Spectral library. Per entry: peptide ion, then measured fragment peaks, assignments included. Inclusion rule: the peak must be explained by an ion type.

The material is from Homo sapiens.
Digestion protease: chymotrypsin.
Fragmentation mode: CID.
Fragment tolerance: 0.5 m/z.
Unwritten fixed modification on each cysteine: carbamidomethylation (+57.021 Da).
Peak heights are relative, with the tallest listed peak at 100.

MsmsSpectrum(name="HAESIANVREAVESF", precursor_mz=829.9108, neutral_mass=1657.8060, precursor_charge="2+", peaks=[(320.14,15,"b3-H2O"),(463.20,18,"y4-H2O"),(520.28,27,"b5-H2O"),(554.23,33,"b10++"),(590.09,46,"b11++"),(609.29,17,"b6"),(639.41,59,"b12++"),(703.94,100,"b13++"),(747.46,88,"b14++"),(821.05,78,"p-H2O++"),(837.40,18,"y7"),(936.48,18,"y8"),(1050.51,28,"y9"),(1051.60,17,"y9 iso1"),(1121.57,62,"y10"),(1122.56,14,"y10 iso1"),(1234.66,14,"y11"),(1277.64,17,"b12"),(1321.66,27,"y12"),(1450.72,45,"y13"),(1451.74,13,"y13 iso1")])
ID confidence: very high

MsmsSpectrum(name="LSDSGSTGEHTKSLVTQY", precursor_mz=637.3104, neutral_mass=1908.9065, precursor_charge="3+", peaks=[(201.15,4,"b2"),(403.20,3,"b4"),(411.20,5,"y3"),(577.23,15,"b17+++"),(682.51,2,"y12++"),(726.06,4,"y13++"),(750.41,6,"b15++"),(754.62,18,"y14++"),(798.13,20,"y15++"),(801.05,9,"b16++"),(846.76,12,"y16-H2O++ or y16-NH3++"),(855.66,100,"y16++"),(865.14,38,"b17++"),(890.27,8,"y17-H2O++ or y17-NH3++"),(899.21,41,"y17++")])
ID confidence: very high

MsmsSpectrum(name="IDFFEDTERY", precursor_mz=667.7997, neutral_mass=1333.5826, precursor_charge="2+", peaks=[(229.19,21,"b2"),(338.21,13,"y2"),(376.24,26,"b3"),(467.26,15,"y3"),(495.30,16,"a4"),(523.29,16,"b4"),(553.66,44,"y8++"),(568.23,41,"y4"),(577.33,86,"b9++"),(652.41,35,"b5"),(658.69,81,"p-H2O++"),(683.32,58,"y5"),(767.30,14,"b6"),(812.33,100,"y6"),(813.51,42,"y6 iso1"),(959.42,60,"y7"),(960.42,17,"y7 iso1"),(1106.46,60,"y8"),(1107.50,20,"y8 iso1"),(1153.51,19,"b9")])
ID confidence: very high

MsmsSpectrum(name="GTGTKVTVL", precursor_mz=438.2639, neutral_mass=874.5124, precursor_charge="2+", peaks=[(132.17,8,"y1"),(159.14,3,"b2"),(231.22,5,"y2"),(317.23,2,"b4"),(363.85,11,"b8-H2O++"),(372.82,9,"b8++"),(429.42,100,"p-H2O++"),(445.26,2,"b5"),(544.32,4,"b6"),(559.41,2,"y5"),(645.38,9,"b7"),(646.38,2,"b7 iso1"),(717.45,17,"y7"),(718.43,4,"y7 iso1"),(726.42,6,"b8-H2O"),(744.44,60,"b8"),(745.44,14,"b8 iso1")])
ID confidence: very high

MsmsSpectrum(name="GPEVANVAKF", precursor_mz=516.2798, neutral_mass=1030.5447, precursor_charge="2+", peaks=[(166.15,24,"y1"),(284.19,28,"b3"),(294.22,48,"y2"),(355.19,25,"a4"),(365.25,29,"y3 or b4-H2O"),(383.20,33,"b4"),(433.86,39,"b9++"),(454.24,33,"b5"),(464.26,15,"y4"),(507.44,71,"p-H2O++"),(568.29,14,"b6"),(578.39,45,"y5"),(649.35,100,"y6"),(650.31,53,"y6 iso1"),(667.31,19,"b7"),(738.38,93,"b8"),(739.39,16,"b8 iso1"),(748.46,45,"y7"),(749.42,10,"y7 iso1"),(866.52,98,"b9"),(867.48,25,"b9 iso1"),(877.48,18,"y8")])
ID confidence: very high